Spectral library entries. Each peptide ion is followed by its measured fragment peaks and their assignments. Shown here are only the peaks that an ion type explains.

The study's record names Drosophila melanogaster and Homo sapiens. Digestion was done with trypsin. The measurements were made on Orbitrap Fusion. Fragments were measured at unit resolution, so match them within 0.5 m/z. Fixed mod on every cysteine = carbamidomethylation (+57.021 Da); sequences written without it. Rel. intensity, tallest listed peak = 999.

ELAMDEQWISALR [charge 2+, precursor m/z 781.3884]
```
157.12	356 "y1-18";
159.00	446 "immonium W";
175.07	547 "y1";
215.09	999 "a2";
243.07	504 "b2";
288.15	304 "y2";
296.11	228 "b3-18";
314.13	470 "b3";
341.17	330 "y3-18";
359.16	325 "y3";
373.13	232 "y6^2";
446.21	966 "y4";
447.03	207 "y4+i";
542.17	272 "b5-18";
559.26	526 "y5";
745.32	775 "y6";
746.21	301 "y6+i";
800.32	223 "b7-17";
873.40	558 "y7";
1002.37	461 "y8";
1003.47	332 "y8+i";
1117.46	701 "y9";
1118.47	386 "y9+i";
1248.42	233 "y10"
```
Confidence: high

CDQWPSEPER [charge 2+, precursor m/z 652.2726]
```
132.95	65 "a1";
157.03	32 "y1-18";
159.05	40 "immonium W";
175.10	85 "y1";
248.07	35 "a2";
258.05	49 "b2-18";
276.01	147 "b2";
287.08	34 "y2-17";
384.15	42 "y3-17";
387.04	48 "b3-17";
401.15	154 "y3";
402.13	38 "y3+i";
404.04	371 "b3";
405.04	62 "b3+i";
530.21	44 "y4";
590.09	89 "b4";
600.25	39 "y5-17";
617.15	74 "y5";
642.94	88 "precursor-18^2";
714.22	999 "y6";
715.21	314 "y6+i";
900.27	217 "y7";
901.23	76 "y7+i";
1011.36	43 "y8-17";
1028.40	69 "y8"
```
Confidence: high

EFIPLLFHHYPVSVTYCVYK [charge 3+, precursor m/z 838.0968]
```
120.06	79 "immonium F";
129.10	88 "y1-18";
136.03	136 "immonium Y";
147.10	62 "y1";
249.07	433 "a2";
259.09	177 "b2-18";
277.12	617 "b2";
310.16	115 "y2";
372.09	65 "b3-18";
569.23	102 "y4";
608.43	199 "y10^2";
708.33	169 "y17^3";
827.28	99 "y13^2";
833.29	146 "y6";
834.30	65 "y6+i";
900.46	83 "y14^2";
979.57	115 "b8-18";
1013.73	100 "y16^2";
1019.34	162 "y8";
1062.22	999 "y17^2";
1118.64	148 "y9 or y18^2";
1192.43	73 "y19^2";
1215.41	179 "y10";
1216.46	143 "y10+i"
```
Confidence: high

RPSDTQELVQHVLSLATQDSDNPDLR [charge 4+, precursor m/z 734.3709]
```
175.14	248 "y1";
288.17	804 "y2";
464.28	159 "b8^2";
466.30	138 "y8^2";
500.22	493 "y4";
501.25	192 "y4+i";
614.25	411 "y5";
615.27	203 "y5+i";
626.05	299 "b17^3";
646.41	738 "b11^2";
729.26	371 "y6";
752.47	779 "b13^2";
787.00	999 "b14-18^2";
795.96	699 "b14^2";
814.33	180 "b7";
816.28	416 "y7";
817.33	223 "y7+i";
843.52	748 "b15-18^2";
852.53	310 "b15^2";
888.12	897 "b16^2";
927.46	167 "b8";
929.55	452 "b17-18^2";
931.32	590 "y8";
932.28	383 "y8+i";
1026.41	181 "b9";
1059.42	179 "y9";
1154.43	174 "b10"
```
Confidence: high